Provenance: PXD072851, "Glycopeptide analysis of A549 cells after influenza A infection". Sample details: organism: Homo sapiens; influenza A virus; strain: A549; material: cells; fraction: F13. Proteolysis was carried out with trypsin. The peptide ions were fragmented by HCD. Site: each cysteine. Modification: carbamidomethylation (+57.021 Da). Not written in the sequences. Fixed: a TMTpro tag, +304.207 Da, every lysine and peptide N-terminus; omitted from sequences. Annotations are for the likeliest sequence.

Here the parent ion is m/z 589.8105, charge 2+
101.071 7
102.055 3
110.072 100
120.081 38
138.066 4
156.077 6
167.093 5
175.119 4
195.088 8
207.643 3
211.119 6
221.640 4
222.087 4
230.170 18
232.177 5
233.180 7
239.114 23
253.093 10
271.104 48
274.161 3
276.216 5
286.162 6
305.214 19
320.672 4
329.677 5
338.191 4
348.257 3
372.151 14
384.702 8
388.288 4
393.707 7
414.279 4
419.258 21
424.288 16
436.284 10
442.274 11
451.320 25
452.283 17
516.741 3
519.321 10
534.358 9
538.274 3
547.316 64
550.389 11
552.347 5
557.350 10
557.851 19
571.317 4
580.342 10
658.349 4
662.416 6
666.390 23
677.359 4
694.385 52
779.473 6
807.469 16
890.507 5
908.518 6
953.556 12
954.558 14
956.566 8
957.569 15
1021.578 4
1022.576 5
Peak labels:
110.07: imm H
547.32: b2
694.39: b3
271.10: y2
120.08: imm F
666.39: a3
239.11: internal TH
419.26: b1
305.21: whole tag
807.47: b4
372.15: y3
519.32: a2
253.09: y2-H2O
101.07: imm Q
908.52: b5
779.47: a4
211.12: internal TH-CO
890.51: b5-H2O
677.36: b3-NH3
Suggested sequence: NQFITHD (very likely)
Formula: C46[13C]7H80N12[15N]2O16 | Theoretical neutral mass: 1177.6052 Da | Precursor error: +1.0 ppm | Matched intensity: 58% | Bonds covered: 5 of 6 | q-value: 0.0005 | From protein: Tumor necrosis factor receptor superfamily member 3 (LTBR, P36941) | Protein positions: 429-435 | Measured neutral mass: 1177.606 Da | Residues the ladder does not order: H6-D7